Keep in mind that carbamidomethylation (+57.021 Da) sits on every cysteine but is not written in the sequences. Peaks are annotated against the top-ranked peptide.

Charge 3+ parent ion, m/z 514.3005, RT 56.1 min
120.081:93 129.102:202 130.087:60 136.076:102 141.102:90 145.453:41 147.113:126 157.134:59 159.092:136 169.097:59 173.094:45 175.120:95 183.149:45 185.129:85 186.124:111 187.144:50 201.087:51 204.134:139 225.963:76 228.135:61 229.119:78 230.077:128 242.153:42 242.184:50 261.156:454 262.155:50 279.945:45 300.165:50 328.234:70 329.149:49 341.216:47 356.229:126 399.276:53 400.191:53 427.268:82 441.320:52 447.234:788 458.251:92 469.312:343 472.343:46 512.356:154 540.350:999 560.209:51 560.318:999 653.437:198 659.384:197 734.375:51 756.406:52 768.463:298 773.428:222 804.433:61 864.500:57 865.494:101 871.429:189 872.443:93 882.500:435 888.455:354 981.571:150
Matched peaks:
mz,ion
129.102,y1-H2O
130.087,y1-NH3
147.113,y1
157.134,int. IA-CO
159.092,imm W
169.097,b2-NH3
185.129,int. IA
186.124,b2
204.134,y2
228.135,int. GGI
229.119,int. ID
230.077,int. DN
261.156,y3
328.234,a4
341.216,int. GGII
356.229,b4
441.320,a5
447.234,y4
469.312,b5
512.356,a6
540.350,b6
560.318,y5
653.437,b7
659.384,y6
756.406,y7-NH3
768.463,b8
773.428,y7
864.500,b9-H2O
871.429,y8-NH3
882.500,b9
888.455,y8
981.571,b10
Candidate: KGGIIAIDNVLWGGK (confident, 99%)
PTMs: none | Molecular formula: C71H117N19O19 | Monoisotopic mass: 1539.8773 Da | Precursor error: +1.5 ppm | Explained intensity: 82% | Cleavages seen: 12 of 14 | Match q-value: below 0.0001 | Stretches of unproven order: K1-G2, G3-I4

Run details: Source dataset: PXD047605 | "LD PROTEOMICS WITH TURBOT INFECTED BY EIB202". Sample from Scophthalmus maximus. Protease: trypsin. Tandem mass spectra were obtained on Q Exactive HF by means of HCD fragmentation.